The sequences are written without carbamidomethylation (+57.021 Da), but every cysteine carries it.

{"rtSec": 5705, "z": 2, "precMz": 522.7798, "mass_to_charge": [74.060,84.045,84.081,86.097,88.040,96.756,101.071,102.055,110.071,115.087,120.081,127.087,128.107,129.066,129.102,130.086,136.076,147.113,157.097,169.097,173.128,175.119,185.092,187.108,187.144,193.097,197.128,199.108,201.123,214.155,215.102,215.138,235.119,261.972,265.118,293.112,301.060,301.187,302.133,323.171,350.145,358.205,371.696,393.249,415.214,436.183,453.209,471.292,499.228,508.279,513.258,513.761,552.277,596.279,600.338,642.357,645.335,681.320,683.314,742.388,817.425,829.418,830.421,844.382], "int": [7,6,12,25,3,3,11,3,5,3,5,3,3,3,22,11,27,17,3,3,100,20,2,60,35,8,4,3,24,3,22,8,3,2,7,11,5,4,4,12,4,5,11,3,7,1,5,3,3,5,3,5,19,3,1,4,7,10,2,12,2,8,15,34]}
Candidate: TLTEEIGPGK - 99%
Formula: C45H77N11O17
Calculated monoisotopic mass: 1043.5499 Da
Explained intensity: 35%
Source protein: Methylated-DNA--protein-cysteine methyltransferase (TRIADDRAFT_55441, B3RUW8)
Position in protein: 96-105
Observed mass: 1043.545 Da
Residues whose order the peaks leave open: T1-L2, T3-E4, P8-G9
Identified fragments:
ion	m/z
y(2)-NH3	187.108
a(2)	187.144
Imm-L/I	86.097
y(1)-H2O	129.102
y(1)	147.113
y(8)	830.421
Imm-K-NH3	84.081
y(1)-NH3	130.086
b(2)	215.138
a(1)	74.060
Imm-E-H2O	84.045
y(4)	358.205
y(3)	301.187
b(2)-H2O	197.128
Imm-E	102.055
y(5)	471.292
y(6)	600.338
Likely also present: DVSPHDFVK, charge 2, m/z 522.26; its peaks: b(2) 215.102, b(3) 302.133, y(3) 393.249, y(4) 508.279, y(5) 645.335, y(6) 742.388, y(7) 829.418

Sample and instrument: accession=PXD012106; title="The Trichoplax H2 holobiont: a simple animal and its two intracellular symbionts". The sample originates from Trichoplax sp. H2. The sample: material: whole animals. Proteins were proteolysed with trypsin. Fragment spectra were generated by HCD and measured on Q Exactive.